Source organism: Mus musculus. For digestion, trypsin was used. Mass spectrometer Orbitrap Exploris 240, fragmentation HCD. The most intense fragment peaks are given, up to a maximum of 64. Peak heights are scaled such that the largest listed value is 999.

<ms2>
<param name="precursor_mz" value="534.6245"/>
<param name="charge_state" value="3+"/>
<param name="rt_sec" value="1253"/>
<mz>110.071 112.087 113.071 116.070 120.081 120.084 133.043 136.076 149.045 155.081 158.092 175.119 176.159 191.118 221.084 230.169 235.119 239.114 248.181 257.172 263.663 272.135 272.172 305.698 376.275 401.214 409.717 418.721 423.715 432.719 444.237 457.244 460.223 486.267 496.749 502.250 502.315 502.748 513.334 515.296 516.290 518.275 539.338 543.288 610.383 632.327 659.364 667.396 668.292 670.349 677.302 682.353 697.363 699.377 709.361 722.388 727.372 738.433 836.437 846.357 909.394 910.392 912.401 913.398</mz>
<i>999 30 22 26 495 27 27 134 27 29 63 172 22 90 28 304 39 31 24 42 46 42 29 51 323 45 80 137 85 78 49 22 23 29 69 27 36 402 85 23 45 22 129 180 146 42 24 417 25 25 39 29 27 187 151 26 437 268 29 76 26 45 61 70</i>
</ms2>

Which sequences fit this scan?
RDLTGPSHAGAYK(+229.16)
ID confidence: very strong, 99%

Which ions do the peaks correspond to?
{"376.275": "y1", "539.338": "y2", "667.396": "y4", "738.433": "y5", "272.135": "b2", "486.267": "b4", "543.288": "b5", "727.372": "b7", "432.719": "b8++", "496.749": "b10++", "709.361": "b7-H2O", "423.715": "b8-H2O++", "515.296": "a5", "699.377": "a7", "155.081": "GP internal", "110.071": "imm. H", "112.087": "imm. R-NH3", "136.076": "imm. Y", "230.169": "whole tag"}

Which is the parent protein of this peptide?
D-glutamate cyclase, mitochondrial (Dglucy, Q8BH86), residues 137 to 149.

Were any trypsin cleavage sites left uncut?
Yes, 1: after R1.

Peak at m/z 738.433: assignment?
Ion: y5. m/z: 738.433. Corresponds to the last 5 residues (AGAYK), charge 1+.